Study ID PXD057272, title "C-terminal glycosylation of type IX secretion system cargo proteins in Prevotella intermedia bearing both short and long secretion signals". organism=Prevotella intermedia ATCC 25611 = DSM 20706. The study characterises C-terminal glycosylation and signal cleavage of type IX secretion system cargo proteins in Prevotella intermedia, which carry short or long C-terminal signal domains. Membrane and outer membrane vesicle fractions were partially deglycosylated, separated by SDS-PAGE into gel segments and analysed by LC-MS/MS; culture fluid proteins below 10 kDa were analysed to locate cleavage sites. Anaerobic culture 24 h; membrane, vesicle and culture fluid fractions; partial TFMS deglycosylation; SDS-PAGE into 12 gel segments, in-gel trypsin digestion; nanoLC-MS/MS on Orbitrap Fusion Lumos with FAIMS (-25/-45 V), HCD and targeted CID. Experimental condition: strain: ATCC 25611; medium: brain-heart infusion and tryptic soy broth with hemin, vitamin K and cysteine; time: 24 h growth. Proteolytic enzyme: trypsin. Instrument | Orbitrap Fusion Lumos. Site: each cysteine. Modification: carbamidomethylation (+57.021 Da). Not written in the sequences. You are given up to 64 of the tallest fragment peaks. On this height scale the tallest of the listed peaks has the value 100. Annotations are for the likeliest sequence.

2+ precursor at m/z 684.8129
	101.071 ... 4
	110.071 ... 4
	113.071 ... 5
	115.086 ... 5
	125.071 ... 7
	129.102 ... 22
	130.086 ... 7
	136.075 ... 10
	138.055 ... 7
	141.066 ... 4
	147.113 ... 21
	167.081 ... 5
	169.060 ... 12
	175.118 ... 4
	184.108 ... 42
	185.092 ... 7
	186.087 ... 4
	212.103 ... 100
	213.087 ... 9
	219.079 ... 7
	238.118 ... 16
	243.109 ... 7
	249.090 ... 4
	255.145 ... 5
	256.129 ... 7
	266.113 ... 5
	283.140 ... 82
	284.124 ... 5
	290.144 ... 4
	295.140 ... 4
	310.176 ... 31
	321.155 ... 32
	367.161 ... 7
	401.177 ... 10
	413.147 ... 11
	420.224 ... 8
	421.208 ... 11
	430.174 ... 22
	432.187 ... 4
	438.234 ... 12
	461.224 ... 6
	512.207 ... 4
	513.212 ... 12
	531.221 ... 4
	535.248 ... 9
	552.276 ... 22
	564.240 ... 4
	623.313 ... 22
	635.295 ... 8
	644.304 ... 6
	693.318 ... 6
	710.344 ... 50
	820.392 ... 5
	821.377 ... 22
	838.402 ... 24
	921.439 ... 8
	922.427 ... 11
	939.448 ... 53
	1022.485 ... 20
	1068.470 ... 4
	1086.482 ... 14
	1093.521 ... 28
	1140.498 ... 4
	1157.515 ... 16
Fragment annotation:
* 147.113 = y1 +K
* 310.176 = y2 +Y
* 438.234 = y3 +Q
* 552.276 = y4 +N
* 623.313 = y5 +A
* 710.344 = y6 +S
* 838.402 = y7 +Q
* 939.448 = y8 +T
* 1086.482 = y9 +M(+15.99)
* 1157.515 = y10 +A
* 212.103 = b2 +(+26.02)-AN
* 283.140 = b3 +A
* 430.174 = b4 +M(+15.99)
* 531.221 = b5 +T
* 129.102 = y1-H2O
* 130.086 = y1-NH3
* 420.224 = y3-H2O
* 421.208 = y3-NH3
* 535.248 = y4-NH3
* 693.318 = y6-NH3
* 820.392 = y7-H2O
* 821.377 = y7-NH3
* 921.439 = y8-H2O
* 922.427 = y8-NH3
* 461.224 = y8-H2O^2
* 1022.485 = y9-CH4SO
* 1068.470 = y9-H2O
* 1093.521 = y10-CH4SO
* 1140.498 = y10-NH3
* 266.113 = b3-NH3
* 413.147 = b4-NH3
* 513.212 = b5-H2O
* 184.108 = a2
* 255.145 = a3
* 186.087 = int NA
* 219.079 = int AM(+15.99)
* 243.109 = int NQ
* 249.090 = int M(+15.99)T
* 401.177 = int QSAN
* 101.071 = imm. Q
* 136.075 = imm. Y
Rank 1: (+26.02)-ANAM(+15.99)TQSANQYK [85%]
Modifications: an acetaldehyde adduct on the N-terminus and oxidation on M4
Explained intensity: 82%
Bonds covered: 10 of 11
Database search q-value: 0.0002
Protein match: Outer membrane protein beta-barrel domain-containing protein (CUB97_03760, A0A2M8M8D1)
Organism: Prevotella intermedia
Order not fixed by the main ion series: A1-N2